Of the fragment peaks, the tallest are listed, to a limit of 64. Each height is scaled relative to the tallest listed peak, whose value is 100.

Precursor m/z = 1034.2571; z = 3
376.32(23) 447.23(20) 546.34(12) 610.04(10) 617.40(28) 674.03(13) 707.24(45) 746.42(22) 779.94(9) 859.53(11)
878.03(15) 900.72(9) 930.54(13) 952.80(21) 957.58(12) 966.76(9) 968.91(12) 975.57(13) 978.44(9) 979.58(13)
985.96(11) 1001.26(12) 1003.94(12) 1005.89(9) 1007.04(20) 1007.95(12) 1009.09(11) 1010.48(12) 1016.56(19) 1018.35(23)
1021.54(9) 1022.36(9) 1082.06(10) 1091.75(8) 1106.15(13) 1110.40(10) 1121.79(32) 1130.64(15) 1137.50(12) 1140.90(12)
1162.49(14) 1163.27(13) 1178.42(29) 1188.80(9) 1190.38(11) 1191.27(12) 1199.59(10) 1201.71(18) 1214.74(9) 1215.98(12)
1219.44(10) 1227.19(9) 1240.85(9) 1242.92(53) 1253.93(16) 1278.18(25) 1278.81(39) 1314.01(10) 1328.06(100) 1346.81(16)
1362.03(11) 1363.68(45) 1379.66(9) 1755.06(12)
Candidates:
1. (+229.16)-LHQLAAELQLPDLQLEEALEAVAK(+229.16) (99%)
Chemical formula: C134[13C]8H236N32[15N]2O42 | Bonds covered: 13 of 23 | Species: Rattus norvegicus | Precursor neutral mass: 3099.749 Da | Stretches of unproven order: H2-L10, P11-D12, L13-Q14
Fragment annotation: y1+ = 376.32, y2+ = 447.23, y3+ = 546.34, y4+ = 617.40, b10++ = 674.03, y5+ = 746.42, b12++ = 779.94, y6+ = 859.53, y14++ = 878.03, b14++ = 900.72, y7+ = 930.54, b7-NH3+ = 975.57, b16++ = 1021.54, b18++ = 1121.79, b19++ = 1178.42, y9+ = 1188.80, b20++ = 1242.92, b21++ = 1278.18, b22++ = 1328.06, b10+ = 1346.81, b23++ = 1363.68, y23++ = 1379.66, y14+ = 1755.06

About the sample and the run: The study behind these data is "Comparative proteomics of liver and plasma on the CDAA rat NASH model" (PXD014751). Sample source (organism): Rattus norvegicus. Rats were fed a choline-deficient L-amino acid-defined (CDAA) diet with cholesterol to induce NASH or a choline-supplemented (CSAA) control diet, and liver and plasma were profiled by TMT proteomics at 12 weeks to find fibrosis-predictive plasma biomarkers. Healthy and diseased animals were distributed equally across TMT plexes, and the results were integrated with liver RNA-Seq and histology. Conditions of this sample: strain: Han Wistar (RjHan:WI); time: 12 weeks on diet; diet: CDAA and CSAA animals mixed in one TMT plex. Digestion was done with trypsin. Fragmentation: CID; instrument: Orbitrap Fusion Lumos. Fragments were measured at unit resolution, so match them within 0.5 m/z.